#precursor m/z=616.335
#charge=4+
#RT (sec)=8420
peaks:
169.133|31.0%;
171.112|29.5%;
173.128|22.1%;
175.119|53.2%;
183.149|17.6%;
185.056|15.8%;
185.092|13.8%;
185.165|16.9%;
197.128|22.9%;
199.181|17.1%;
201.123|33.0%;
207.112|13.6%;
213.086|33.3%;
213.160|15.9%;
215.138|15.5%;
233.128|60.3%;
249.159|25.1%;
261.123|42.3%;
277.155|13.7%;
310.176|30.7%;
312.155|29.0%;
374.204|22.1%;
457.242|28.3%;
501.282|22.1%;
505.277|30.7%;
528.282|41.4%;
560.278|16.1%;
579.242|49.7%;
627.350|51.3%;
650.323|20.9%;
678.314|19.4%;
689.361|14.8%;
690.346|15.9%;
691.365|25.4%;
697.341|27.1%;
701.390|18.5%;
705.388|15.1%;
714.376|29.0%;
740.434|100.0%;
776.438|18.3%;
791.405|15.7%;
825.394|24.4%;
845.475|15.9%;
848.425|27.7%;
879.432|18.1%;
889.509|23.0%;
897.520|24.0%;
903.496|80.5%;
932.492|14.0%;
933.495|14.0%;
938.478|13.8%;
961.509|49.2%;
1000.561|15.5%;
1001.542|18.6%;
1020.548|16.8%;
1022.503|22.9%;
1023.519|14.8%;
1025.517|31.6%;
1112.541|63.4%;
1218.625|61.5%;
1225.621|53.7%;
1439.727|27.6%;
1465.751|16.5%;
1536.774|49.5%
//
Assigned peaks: y6+ at 714.376, y9+ +GNH at 1022.503, y11+ +PV at 1218.625, b2+ +LG at 171.112, b9+ at 961.509, y2-NH3+ at 201.123
Matches: {"LGLPTADH[Carbamidomethyl]VLGLPVGNHVYFSAK": "30%", "something else": "70%"}
Precursor neutral mass: 2461.311 Da

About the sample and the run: Sampled organism(s): Schistosoma mansoni. Sample details: material: male head; time: adult, 45 days after mouse infection; sex: male. The protease used was trypsin.